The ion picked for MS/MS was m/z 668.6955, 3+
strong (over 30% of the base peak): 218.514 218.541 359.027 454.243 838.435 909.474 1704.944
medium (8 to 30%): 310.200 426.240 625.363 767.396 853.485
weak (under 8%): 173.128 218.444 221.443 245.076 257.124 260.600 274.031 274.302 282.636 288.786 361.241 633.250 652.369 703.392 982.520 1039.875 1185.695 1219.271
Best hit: AALQQILDEIAADYQTLK 0.90
PTMs: none; Molecular formula: C89H146N22O30; Cleavages seen: 8 of 17; Neutral mass: 2003.065 Da; Residues the ladder does not order: A1-I6, L7-D8, Y14-Q15, T16-K18
Annotation: y3 361.241, y5 652.369, y6 767.396, y7 838.435, y8 909.474, b6 625.363, b8 853.485, b9 982.520

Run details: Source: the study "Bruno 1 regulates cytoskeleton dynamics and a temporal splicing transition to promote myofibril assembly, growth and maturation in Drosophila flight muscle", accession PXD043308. Taxonomy: Drosophila melanogaster. Sample conditions: material: flight muscle. The proteins underwent trypsin digestion. Which instrument and fragmentation? Q Exactive HF and HCD.